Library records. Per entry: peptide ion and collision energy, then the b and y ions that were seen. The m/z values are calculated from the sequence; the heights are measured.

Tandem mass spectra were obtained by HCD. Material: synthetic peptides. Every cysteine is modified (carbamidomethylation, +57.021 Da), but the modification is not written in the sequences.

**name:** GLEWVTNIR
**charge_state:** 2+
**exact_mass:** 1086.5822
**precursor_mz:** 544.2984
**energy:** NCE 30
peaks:
- 171.113(46) [b2]
- 175.119(8) [y1]
- 288.203(6) [y2]
- 300.155(20) [b3]
- 301.685(5) [y5++]
- 394.724(3) [y6++]
- 402.246(17) [y3]
- 486.235(8) [b4]
- 503.294(87) [y4]
- 585.303(3) [b5]
- 602.362(90) [y5]
- 788.441(100) [y6]
- 917.484(42) [y7]

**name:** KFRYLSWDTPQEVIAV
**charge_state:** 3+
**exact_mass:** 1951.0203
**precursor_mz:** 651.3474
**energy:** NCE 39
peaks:
- 118.086(67) [y1]
- 189.123(100) [y2]
- 302.207(6) [y3]
- 432.272(6) [b3]
- 491.269(4) [b7++]
- 548.782(33) [b8++]
- 595.335(4) [b4]
- 599.306(69) [b9++]
- 647.833(19) [b10++]
- 708.419(15) [b5]
- 711.862(53) [b11++]
- 776.383(52) [b12++]
- 795.451(8) [b6]
- 825.917(7) [b13++]
- 981.531(11) [b7]
- 1096.557(56) [b8]
- 1197.605(41) [b9]

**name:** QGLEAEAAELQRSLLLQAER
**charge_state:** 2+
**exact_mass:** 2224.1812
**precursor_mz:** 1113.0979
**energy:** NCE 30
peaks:
- 175.119(94) [y1]
- 186.087(5) [b2]
- 299.171(15) [b3]
- 304.162(4) [y2]
- 375.199(15) [y3]
- 428.214(9) [b4]
- 499.251(4) [b5]
- 503.257(14) [y4]
- 616.341(18) [y5]
- 628.294(4) [b6]
- 663.896(34) [y11++]
- 699.331(4) [b7]
- 729.425(16) [y6]
- 799.455(100) [y14++]
- 842.509(4) [y7]
- 899.495(67) [y16++]
- 929.541(20) [y8]
- 1012.495(5) [b10]
- 1020.558(5) [y18++]
- 1049.069(4) [y19++]
- 1326.785(5) [y11]
- 1496.770(3) [b14]

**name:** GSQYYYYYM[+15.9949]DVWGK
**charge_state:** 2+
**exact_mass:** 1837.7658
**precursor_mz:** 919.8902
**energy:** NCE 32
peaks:
- 145.061(14) [b2]
- 147.113(12) [y1]
- 204.134(56) [y2]
- 273.119(65) [b3]
- 390.214(100) [y3]
- 436.183(42) [b4]
- 489.282(31) [y4]
- 599.246(15) [b5]
- 604.309(28) [y5]
- 751.344(19) [y6]
- 762.309(5) [b6]
- 914.408(33) [y7]
- 925.373(2) [b7]
- 1077.471(36) [y8]
- 1240.534(34) [y9]
- 1403.598(17) [y10]
- 1566.661(6) [y11]

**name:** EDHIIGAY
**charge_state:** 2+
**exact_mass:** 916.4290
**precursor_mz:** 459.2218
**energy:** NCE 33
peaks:
- 182.081(100) [y1]
- 253.118(9) [y2]
- 310.140(1) [y3]
- 382.136(84) [b3]
- 495.220(31) [b4]
- 608.304(7) [b5]
- 665.325(19) [b6]
- 736.362(11) [b7]

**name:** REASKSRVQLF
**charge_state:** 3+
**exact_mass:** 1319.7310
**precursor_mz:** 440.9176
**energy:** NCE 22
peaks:
- 166.086(35) [y1]
- 279.170(9) [y2]
- 286.661(1) [b5++]
- 357.188(2) [b3]
- 408.228(2) [b7++]
- 444.220(5) [b4]
- 457.762(4) [b8++]
- 521.791(45) [b9++]
- 572.315(2) [b5]
- 578.333(100) [b10++]
- 749.430(5) [y6]

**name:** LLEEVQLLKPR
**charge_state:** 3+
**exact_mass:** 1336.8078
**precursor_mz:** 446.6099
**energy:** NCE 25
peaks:
- 227.175(13) [b2]
- 272.172(7) [y2]
- 377.750(3) [y6++]
- 400.267(8) [y3]
- 427.285(9) [y7++]
- 491.806(12) [y8++]
- 513.351(7) [y4]
- 556.327(100) [y9++]
- 612.869(36) [y10++]
- 626.435(7) [y5]
- 712.388(2) [b6]
- 754.493(6) [y6]
- 853.562(3) [y7]

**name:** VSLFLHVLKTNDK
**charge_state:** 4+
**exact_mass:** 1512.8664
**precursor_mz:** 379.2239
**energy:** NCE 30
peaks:
- 147.113(18) [y1]
- 187.108(8) [b2]
- 262.140(11) [y2]
- 303.166(3) [y5++]
- 318.850(3) [y8+++]
- 356.545(2) [y9+++]
- 359.708(1) [y6++]
- 376.183(11) [y3]
- 405.568(5) [y10+++]
- 409.243(3) [y7++]
- 477.230(28) [y4]
- 477.772(100) [y8++]
- 534.314(35) [y9++]
- 605.325(25) [y5]
- 607.848(59) [y10++]
- 664.390(5) [y11++]
- 718.409(54) [y6]
- 817.478(49) [y7]
- 954.537(18) [y8]

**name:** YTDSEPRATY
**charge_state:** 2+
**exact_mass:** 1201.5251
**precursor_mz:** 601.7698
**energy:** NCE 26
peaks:
- 182.081(5) [y1]
- 265.118(35) [b2]
- 283.129(3) [y2]
- 380.145(8) [b3]
- 460.709(1) [b8++]
- 467.177(4) [b4]
- 510.267(2) [y4]
- 511.233(7) [b9++]
- 520.238(4) [y9++]
- 596.220(6) [b5]
- 607.320(66) [y5]
- 736.362(12) [y6]
- 823.394(29) [y7]
- 920.411(8) [b8]
- 938.421(100) [y8]
- 1021.458(9) [b9]
- 1039.469(31) [y9]

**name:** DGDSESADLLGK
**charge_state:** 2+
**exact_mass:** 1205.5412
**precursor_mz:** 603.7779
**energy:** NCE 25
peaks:
- 147.113(5) [y1]
- 173.056(27) [b2]
- 204.134(54) [y2]
- 288.083(54) [b3]
- 317.218(22) [y3]
- 375.115(24) [b4]
- 430.302(11) [y4]
- 460.240(4) [y9++]
- 504.157(14) [b5]
- 517.754(4) [y10++]
- 545.329(16) [y5]
- 546.264(1) [y11++]
- 591.189(5) [b6]
- 616.366(29) [y6]
- 662.226(2) [b7]
- 703.398(100) [y7]
- 777.253(4) [b8]
- 832.441(39) [y8]
- 890.337(6) [b9]
- 919.473(48) [y9]
- 1003.421(5) [b10]
- 1034.500(10) [y10]

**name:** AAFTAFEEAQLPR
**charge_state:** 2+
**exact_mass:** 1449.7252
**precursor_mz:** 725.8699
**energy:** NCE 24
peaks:
- 143.081(6) [b2]
- 175.119(4) [y1]
- 272.172(75) [y2]
- 290.150(20) [b3]
- 385.256(35) [y3]
- 391.198(29) [b4]
- 462.235(31) [b5]
- 495.256(6) [y8++]
- 513.314(21) [y4]
- 530.775(2) [y9++]
- 581.299(10) [y10++]
- 584.352(30) [y5]
- 609.303(11) [b6]
- 654.833(14) [y11++]
- 713.394(40) [y6]
- 738.346(7) [b7]
- 842.437(58) [y7]
- 867.388(6) [b8]
- 938.425(6) [b9]
- 989.505(100) [y8]
- 1060.542(45) [y9]
- 1066.484(6) [b10]
- 1161.590(26) [y10]
- 1179.568(7) [b11]
- 1308.658(3) [y11]

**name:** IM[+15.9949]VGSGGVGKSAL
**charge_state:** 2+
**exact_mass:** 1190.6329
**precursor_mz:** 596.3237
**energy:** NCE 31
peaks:
- 132.102(5) [y1]
- 203.139(4) [y2]
- 261.127(100) [b2]
- 290.171(3) [y3]
- 360.195(22) [b3]
- 417.217(6) [b4]
- 418.266(5) [y4]
- 466.264(2) [y11++]
- 475.287(20) [y5]
- 495.258(7) [b11++]
- 504.249(2) [b5]
- 530.776(7) [b12++]
- 539.782(9) [y12++]
- 574.356(3) [y6]
- 618.292(2) [b7]
- 631.377(5) [y7]
- 688.399(11) [y8]
- 717.360(3) [b8]
- 774.381(2) [b9]
- 775.431(10) [y9]
- 832.452(34) [y10]
- 902.476(1) [b10]
- 931.521(49) [y11]
- 989.508(1) [b11]
- 1060.546(1) [b12]
- 1078.556(4) [y12]

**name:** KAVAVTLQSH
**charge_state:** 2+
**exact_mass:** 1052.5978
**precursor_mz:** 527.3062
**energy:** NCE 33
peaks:
- 156.077(100) [y1]
- 200.139(15) [b2]
- 243.109(43) [y2]
- 299.208(15) [b3]
- 370.245(12) [b4]
- 371.167(17) [y3]
- 469.313(10) [b5]
- 484.251(13) [y4]
- 570.361(4) [b6]
- 585.299(24) [y5]
- 683.445(4) [b7]
- 684.367(15) [y6]
- 755.405(22) [y7]
- 811.504(3) [b8]
- 854.473(15) [y8]
- 898.536(2) [b9]
- 925.510(11) [y9]